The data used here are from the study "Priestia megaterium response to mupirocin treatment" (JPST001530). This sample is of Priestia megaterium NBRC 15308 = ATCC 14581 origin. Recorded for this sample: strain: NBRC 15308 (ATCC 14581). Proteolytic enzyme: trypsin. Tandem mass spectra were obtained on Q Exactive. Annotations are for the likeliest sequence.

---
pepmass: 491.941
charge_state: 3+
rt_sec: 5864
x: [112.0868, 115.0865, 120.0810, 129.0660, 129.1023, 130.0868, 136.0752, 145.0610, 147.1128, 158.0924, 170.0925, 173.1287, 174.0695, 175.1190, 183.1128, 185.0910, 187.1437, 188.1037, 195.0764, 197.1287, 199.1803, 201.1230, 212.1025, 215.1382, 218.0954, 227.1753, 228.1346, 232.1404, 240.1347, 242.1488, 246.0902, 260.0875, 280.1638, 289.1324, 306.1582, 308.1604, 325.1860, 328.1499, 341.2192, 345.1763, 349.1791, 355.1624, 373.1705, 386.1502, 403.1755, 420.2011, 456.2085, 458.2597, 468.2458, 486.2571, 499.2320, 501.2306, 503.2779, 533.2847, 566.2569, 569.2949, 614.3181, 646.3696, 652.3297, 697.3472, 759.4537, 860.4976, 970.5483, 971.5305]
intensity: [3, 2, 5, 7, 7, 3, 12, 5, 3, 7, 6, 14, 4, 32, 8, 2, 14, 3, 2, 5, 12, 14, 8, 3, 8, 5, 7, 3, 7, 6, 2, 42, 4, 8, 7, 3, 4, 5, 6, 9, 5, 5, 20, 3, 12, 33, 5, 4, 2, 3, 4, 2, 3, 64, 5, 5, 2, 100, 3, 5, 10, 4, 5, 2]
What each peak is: 646.3696: y5; 533.2847: y4; 260.0875: internal SGD; 420.2011: y3; 175.1190: y1; 373.1705: b4; 201.1230: b2; 173.1287: a2; 187.1437: internal TI-CO; 199.1803: internal II-CO; 403.1755: y3-NH3; 759.4537: y6; 345.1763: a4; 218.0954: internal NM-CO; 289.1324: y2-NH3; 183.1128: b2-H2O; 158.0924: y1-NH3; 306.1582: y2; 228.1346: internal LN; 240.1347: b3-H2O; 341.2192: internal ILN; 242.1488: internal LQ; 227.1753: internal II; 355.1624: b4-H2O; 145.0610: internal SG; 197.1287: internal TI-H2O; 970.5483: y8-H2O; 697.3472: b7-H2O; 458.2597: a5; 860.4976: y7; 112.0868: immonium R-NH3; 215.1382: internal TI; 486.2571: b5; 614.3181: b6; 971.5305: y8-NH3; 468.2458: b5-H2O; 246.0902: internal NM
Proposed peptides:
- ISGDLQTIILNMR	high, 99%
Calculated monoisotopic mass: 1472.8021 Da | Intensity explained: 81% | Cleavages seen: 10 of 12 | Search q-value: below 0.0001 | Neutral mass: 1472.801 Da | Order taken from the database: I1-S2, G3-D4